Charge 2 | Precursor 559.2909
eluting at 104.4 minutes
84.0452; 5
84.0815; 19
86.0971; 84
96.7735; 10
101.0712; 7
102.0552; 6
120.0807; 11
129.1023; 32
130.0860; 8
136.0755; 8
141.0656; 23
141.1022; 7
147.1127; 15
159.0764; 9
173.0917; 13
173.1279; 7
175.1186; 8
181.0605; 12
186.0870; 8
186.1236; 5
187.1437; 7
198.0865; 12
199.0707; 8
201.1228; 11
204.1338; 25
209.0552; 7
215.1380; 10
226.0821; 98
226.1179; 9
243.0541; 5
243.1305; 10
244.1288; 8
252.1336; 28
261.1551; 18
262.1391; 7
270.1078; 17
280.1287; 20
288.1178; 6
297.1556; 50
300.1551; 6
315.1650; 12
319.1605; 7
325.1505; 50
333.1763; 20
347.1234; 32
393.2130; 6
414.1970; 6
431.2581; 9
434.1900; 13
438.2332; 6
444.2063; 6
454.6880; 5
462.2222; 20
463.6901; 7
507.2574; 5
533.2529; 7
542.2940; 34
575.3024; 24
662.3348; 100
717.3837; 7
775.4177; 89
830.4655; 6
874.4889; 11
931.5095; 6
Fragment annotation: y(1) +K 147.1127; y(2) +G 204.1338; y(3) +E 333.1763; y(4) +E 462.2222; y(5) +L 575.3024; y(6) +S 662.3348; y(7) +I 775.4177; y(8) +V 874.4889; y(9) +G 931.5095; y(1)-H2O 129.1023; y(1)-NH3 130.0860; y(2)-H2O 186.1236; y(4)-H2O 444.2063; b(2)-H2O 226.0821; b(3)-H2O 325.1505; b(4)-H2O 438.2332; a(1) 159.0764; a(3) 315.1650; int. IS-CO 173.1279; int. IS 201.1228; imm E-H2O 84.0452; imm K-NH3 84.0815; imm L/I 86.0971; imm E 102.0552
Best hit: E(+57.02)GVISLEEGK
P(correct): 70%
Not ruled out: (+57.02)-EGVISLEEGK (prob. 15%)
Too few site-determining ions to place the modification firmly.
Precursor neutral mass: 1116.567 Da

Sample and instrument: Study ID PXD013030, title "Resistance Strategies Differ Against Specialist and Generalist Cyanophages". Sample conditions: organism: Synechococcus; treatment: cyanophage infection. Digested with trypsin. How were the spectra acquired? On Q Exactive, using HCD.